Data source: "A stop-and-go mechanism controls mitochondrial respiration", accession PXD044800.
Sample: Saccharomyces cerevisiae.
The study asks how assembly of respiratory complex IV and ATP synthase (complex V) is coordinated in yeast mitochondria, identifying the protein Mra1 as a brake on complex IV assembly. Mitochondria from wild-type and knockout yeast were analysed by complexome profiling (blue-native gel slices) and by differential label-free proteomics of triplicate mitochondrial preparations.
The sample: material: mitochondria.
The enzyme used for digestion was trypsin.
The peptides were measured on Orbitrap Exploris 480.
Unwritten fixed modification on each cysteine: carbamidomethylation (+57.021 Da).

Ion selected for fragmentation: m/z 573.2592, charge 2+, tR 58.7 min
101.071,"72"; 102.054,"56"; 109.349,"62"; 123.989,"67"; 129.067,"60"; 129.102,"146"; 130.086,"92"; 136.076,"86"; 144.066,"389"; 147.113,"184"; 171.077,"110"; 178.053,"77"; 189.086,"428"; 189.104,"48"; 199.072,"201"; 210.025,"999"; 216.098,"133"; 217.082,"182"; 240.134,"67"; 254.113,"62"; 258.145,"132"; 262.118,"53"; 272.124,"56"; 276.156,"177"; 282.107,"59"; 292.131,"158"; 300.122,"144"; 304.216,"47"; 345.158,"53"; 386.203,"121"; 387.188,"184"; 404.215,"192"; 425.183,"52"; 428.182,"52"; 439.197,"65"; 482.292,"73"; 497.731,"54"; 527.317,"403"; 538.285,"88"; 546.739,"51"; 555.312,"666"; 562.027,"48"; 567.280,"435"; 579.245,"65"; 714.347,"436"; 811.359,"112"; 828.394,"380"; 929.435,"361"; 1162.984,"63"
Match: DTTNFYQEK
Estimated probability: 99%
Close rivals: -
PTMs: none
Monoisotopic mass: 1144.5037 Da
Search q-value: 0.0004
Protein: Methyltransferase OMS1, mitochondrial (OMS1, Q06668)
Neutral mass: 1144.504 Da
Order taken from the database: D1-T2
Annotation:
ion	m/z
immonium Q	101.071
immonium E	102.054
y1-H2O+	129.102
y1-NH3+	130.086
immonium Y	136.076
y1+	147.113
a2+	189.086
b2-H2O+	199.072
internal TN	216.098
b2+	217.082
y2-H2O+	258.145
internal NF	262.118
y2+	276.156
internal YQ	292.131
b3-H2O+	300.122
y3-H2O+	386.203
y3-NH3+	387.188
y3+	404.215
internal NFY	425.183
internal FYQ	439.197
y4+	567.280
b5+	579.245
y5+	714.347
y6-NH3+	811.359
y6+	828.394
y7+	929.435